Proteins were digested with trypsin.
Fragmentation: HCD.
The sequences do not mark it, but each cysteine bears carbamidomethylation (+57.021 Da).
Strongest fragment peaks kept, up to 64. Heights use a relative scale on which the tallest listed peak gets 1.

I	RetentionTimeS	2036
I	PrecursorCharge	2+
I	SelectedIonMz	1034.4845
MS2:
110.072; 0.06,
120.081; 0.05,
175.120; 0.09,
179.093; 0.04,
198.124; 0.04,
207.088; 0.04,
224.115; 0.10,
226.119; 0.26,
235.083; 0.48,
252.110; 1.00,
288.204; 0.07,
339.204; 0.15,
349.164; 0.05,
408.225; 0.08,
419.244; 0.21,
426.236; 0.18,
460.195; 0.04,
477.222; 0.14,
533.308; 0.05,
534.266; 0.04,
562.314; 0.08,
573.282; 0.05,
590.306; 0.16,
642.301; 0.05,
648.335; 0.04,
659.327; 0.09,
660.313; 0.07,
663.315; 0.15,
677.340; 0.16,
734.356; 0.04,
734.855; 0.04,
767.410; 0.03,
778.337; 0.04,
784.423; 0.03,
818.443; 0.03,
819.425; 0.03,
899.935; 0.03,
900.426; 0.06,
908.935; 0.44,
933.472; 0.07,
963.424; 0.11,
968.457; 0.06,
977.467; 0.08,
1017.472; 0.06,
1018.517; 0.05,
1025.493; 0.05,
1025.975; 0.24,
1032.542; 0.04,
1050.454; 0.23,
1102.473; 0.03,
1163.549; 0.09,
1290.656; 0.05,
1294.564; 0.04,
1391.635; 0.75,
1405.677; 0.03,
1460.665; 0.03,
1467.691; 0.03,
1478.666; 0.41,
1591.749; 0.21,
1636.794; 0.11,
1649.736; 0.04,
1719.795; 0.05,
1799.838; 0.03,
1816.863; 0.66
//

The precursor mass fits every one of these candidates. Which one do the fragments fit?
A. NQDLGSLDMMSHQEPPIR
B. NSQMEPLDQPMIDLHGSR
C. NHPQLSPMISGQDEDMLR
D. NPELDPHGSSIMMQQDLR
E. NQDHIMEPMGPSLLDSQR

C = NHPQLSPMISGQDEDMLR. Matches (b and y ions) = 3 for A, 2 for B, 22 for C, 3 for D and 4 for E.

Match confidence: high
Peak labels: b2 = 252.110, y12 = 1391.635, y16 = 1816.863, b2-NH3 = 235.083, y16^2+ = 908.935, y13 = 1478.666, int PQ = 226.119, parent-NH3^2+ = 1025.975, y9 = 1050.454, y3 = 419.244, y14 = 1591.749, int PQLS = 426.236, b5 = 590.306, b6 = 677.340, y5 = 663.315, int PQL = 339.204, b4 = 477.222, y8 = 963.424, a2 = 224.115, y1 = 175.120, b6-H2O = 659.327, y10 = 1163.549, y17^2+ = 977.467, a5 = 562.314, b6-NH3 = 660.313, y2 = 288.204, y16-NH3^2+ = 900.426, y17-H2O^2+ = 968.457, Imm-H = 110.072, b5-NH3 = 573.282, b9 = 1018.517, b3 = 349.164, y15 = 1719.795, b4-NH3 = 460.195, b15 = 1649.736, y6 = 778.337, int PQ-CO = 198.124, y16-H2O^2+ = 899.935, y13-H2O = 1460.665, y16-NH3 = 1799.838